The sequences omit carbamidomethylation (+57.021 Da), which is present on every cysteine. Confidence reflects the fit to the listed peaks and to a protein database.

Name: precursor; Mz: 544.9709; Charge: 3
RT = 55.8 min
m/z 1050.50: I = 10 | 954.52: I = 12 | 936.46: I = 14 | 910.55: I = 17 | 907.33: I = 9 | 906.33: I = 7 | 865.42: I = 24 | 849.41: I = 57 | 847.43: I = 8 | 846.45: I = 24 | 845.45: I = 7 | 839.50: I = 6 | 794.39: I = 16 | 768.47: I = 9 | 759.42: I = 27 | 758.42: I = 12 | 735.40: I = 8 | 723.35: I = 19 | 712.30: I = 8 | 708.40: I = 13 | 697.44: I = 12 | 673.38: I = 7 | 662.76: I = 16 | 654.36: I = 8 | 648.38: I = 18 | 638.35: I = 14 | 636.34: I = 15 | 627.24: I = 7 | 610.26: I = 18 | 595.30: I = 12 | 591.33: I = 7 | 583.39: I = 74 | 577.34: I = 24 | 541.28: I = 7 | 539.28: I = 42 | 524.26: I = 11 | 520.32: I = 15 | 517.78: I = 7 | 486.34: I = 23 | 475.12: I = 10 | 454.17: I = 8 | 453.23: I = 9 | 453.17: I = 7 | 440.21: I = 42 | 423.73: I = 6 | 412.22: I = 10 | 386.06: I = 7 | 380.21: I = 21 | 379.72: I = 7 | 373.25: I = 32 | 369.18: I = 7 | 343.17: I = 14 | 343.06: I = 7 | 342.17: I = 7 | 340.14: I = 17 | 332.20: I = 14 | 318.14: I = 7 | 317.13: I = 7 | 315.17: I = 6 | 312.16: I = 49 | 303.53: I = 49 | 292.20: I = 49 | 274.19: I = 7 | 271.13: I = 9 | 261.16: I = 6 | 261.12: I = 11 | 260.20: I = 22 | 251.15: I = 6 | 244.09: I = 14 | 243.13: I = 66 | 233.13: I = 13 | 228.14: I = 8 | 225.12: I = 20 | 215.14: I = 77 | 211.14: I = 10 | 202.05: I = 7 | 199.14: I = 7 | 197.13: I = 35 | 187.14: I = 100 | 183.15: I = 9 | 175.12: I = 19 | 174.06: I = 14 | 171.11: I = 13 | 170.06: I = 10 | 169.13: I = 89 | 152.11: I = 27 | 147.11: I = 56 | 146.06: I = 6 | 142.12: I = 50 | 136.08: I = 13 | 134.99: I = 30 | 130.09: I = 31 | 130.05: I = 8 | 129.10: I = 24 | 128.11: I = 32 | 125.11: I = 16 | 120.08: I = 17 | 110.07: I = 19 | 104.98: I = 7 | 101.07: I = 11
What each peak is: y1 +R = 175.12, y2 +V = 274.19, y3 +V = 373.25, y4 +L = 486.34, y5 +P = 583.39, y5 2+ = 292.20, y6 +N = 697.44, y7 +A = 768.47, y8 +A = 839.50, y9 +A = 910.55, b2 +(+42.01)-DI = 271.13, b3 +A = 342.17, b5 +MH = 610.26, b6 +I = 723.35, b7 +A = 794.39, b8 +A = 865.42, b9 +A = 936.46, b10 +N = 1050.50, a1 = 130.05, a2 = 243.13, internal AMH = 340.14, internal IAMH = 453.23, H immonium = 110.07
Assignment: (+42.01)-DIAMHIAAANPLVVR
Assignment confidence: leaning, 65%
Other candidates: another sequence or form (doubtful, 35%)
Measured neutral mass: 1631.891 Da

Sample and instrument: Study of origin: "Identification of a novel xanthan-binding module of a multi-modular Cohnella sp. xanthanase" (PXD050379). The specimen is from Cohnella sp. Sample conditions: strain: 56 VKM B-36720; genome: JAZDQE000000000; material: culture supernatant (secretome); extract: in-gel tryptic digest. The peptides result from digestion with trypsin. The mass spectrometer used was Q Exactive HF, with HCD as the fragmentation method.